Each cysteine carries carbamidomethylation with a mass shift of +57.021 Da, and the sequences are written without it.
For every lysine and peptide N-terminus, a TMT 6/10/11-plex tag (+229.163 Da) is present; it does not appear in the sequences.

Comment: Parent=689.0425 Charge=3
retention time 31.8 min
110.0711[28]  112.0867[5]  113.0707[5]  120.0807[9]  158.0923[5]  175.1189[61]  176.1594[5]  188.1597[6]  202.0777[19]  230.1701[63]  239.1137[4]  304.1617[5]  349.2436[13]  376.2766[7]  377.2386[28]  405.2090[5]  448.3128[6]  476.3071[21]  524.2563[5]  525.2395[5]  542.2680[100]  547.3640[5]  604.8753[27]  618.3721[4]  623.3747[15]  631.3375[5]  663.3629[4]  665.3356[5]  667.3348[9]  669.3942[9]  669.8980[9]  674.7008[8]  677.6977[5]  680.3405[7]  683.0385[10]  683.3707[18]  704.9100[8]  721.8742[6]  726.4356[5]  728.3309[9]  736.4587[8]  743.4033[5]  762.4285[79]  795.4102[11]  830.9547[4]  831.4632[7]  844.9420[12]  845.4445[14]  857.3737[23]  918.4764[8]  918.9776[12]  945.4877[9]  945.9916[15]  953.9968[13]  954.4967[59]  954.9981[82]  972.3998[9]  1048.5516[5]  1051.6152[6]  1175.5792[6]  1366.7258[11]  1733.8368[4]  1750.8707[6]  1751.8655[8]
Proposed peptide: FVFIKDEADHTER
Certainty: 0.99
Molecular formula: C88[13C]8H147N21[15N]2O27
Calculated monoisotopic mass: 2064.1046 Da
Explained intensity: 66%
Bonds covered: 12 of 12
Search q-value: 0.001
Source protein: Uncharacterized protein (EU348_15510, A0A411DQB8)
Location: 50-62
Peaks accounted for: 110.0711: imm. H, 112.0867: imm. R-17, 120.0807: imm. F, 158.0923: y1-17, 175.1189: y1, 230.1701: cleaved tag, 239.1137: internal HT, 304.1617: y2, 349.2436: a1, 377.2386: b1, 405.2090: y3, 448.3128: a2, 476.3071: b2, 524.2563: y4-18, 525.2395: y4-17, 542.2680: y4, 547.3640: b5^2, 604.8753: b6^2, 623.3747: b3, 665.3356: y9^2, 669.3942: b7^2, 669.8980: b7^2 M+1, 683.0385: precursor-18^3, 683.3707: precursor-17^3, 704.9100: b8^2, 721.8742: y10^2, 728.3309: y6, 736.4587: b4, 762.4285: b9^2, 795.4102: y11^2, 830.9547: b10^2, 831.4632: b10^2 M+1, 844.9420: y12^2, 845.4445: y12^2 M+1, 857.3737: y7, 972.3998: y8

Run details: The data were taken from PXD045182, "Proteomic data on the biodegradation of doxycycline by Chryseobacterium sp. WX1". In terms of species, the sample is from Chryseobacterium sp. P567. Sample details: strain: WX1; material: cells; time: 24 h; medium: doxycycline degradation medium. The digesting enzyme was trypsin. The fragmentation method was HCD, and the measurements were made on Orbitrap Exploris 480.